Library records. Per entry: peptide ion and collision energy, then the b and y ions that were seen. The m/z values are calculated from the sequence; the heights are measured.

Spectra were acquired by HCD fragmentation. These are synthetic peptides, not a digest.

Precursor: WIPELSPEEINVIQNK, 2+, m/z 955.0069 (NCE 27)
147.113:0.010 "y(1)" / 261.156:0.060 "y(2)" / 300.171:0.100 "b(2)" / 389.214:0.070 "y(3)" / 502.298:0.090 "y(4)"
526.266:0.040 "b(4)" / 592.320:0.050 "y(10)²⁺" / 601.367:0.020 "y(5)" / 635.836:0.020 "y(11)²⁺" / 639.350:0.030 "b(5)"
692.378:0.010 "y(12)²⁺" / 715.410:0.060 "y(6)" / 726.382:0.030 "b(6)" / 805.425:1.000 "y(14)²⁺" / 828.494:0.040 "y(7)"
861.967:0.020 "y(15)²⁺" / 957.536:0.020 "y(8)" / 1086.579:0.010 "y(9)" / 1183.632:0.330 "y(10)" / 1270.664:0.170 "y(11)"
1383.748:0.070 "y(12)" / 1512.790:0.020 "y(13)" / 1609.843:0.140 "y(14)"

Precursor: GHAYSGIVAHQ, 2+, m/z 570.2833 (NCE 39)
147.076:0.100 "y(1)" / 195.088:1.000 "b(2)" / 266.125:0.510 "b(3)" / 284.135:0.420 "y(2)" / 355.172:0.150 "y(3)"
454.241:0.070 "y(4)" / 573.242:0.060 "b(6)" / 686.326:0.100 "b(7)" / 785.394:0.040 "b(8)" / 856.431:0.050 "b(9)"
874.442:0.050 "y(8)" / 945.479:0.060 "y(9)"

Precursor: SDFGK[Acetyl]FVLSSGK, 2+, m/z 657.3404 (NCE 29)
147.113:0.070 "y(1)" / 203.066:0.190 "b(2)" / 204.134:0.130 "y(2)" / 291.166:0.230 "y(3)" / 350.135:0.090 "b(3)"
378.198:0.530 "y(4)" / 407.156:0.060 "b(4)" / 454.266:0.120 "y(8)²⁺" / 482.777:0.020 "y(9)²⁺" / 491.282:0.430 "y(5)"
556.311:0.500 "y(10)²⁺" / 577.262:0.140 "b(5)" / 590.351:0.390 "y(6)" / 724.330:0.070 "b(6)" / 737.419:1.000 "y(7)"
823.398:0.060 "b(7)" / 907.525:0.260 "y(8)" / 964.546:0.800 "y(9)" / 1111.615:0.220 "y(10)"

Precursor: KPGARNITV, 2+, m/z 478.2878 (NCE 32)
118.086:0.020 "y(1)" / 219.134:0.050 "y(2)" / 226.155:0.040 "b(2)" / 369.224:0.030 "b(7)²⁺" / 414.240:0.210 "y(8)²⁺"
419.748:0.080 "b(8)²⁺" / 673.399:0.020 "y(6)" / 730.421:0.240 "y(7)" / 737.442:0.020 "b(7)" / 827.473:1.000 "y(8)"

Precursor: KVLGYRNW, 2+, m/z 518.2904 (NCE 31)
228.171:0.050 "b(2)" / 341.255:0.030 "b(3)" / 475.241:0.020 "y(3)" / 638.305:0.040 "y(4)" / 695.326:0.340 "y(5)"
808.410:1.000 "y(6)" / 907.478:0.400 "y(7)"

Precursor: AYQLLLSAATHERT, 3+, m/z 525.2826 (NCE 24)
235.108:0.280 "b(2)" / 276.167:0.020 "y(2)" / 322.162:0.010 "y(5)²⁺" / 357.680:0.030 "y(6)²⁺" / 363.166:0.270 "b(3)"
393.199:0.060 "y(7)²⁺" / 405.209:0.040 "y(3)" / 436.715:0.320 "y(8)²⁺" / 476.250:0.100 "b(4)" / 493.257:0.490 "y(9)²⁺"
542.268:0.040 "y(4)" / 549.799:0.590 "y(10)²⁺" / 589.334:0.040 "b(5)" / 606.341:0.910 "y(11)²⁺" / 643.316:0.050 "y(5)"
670.370:1.000 "y(12)²⁺" / 702.419:0.010 "b(6)" / 714.353:0.060 "y(6)" / 751.902:0.050 "y(13)²⁺" / 785.390:0.050 "y(7)"
872.422:0.110 "y(8)" / 985.506:0.060 "y(9)" / 1098.590:0.030 "y(10)"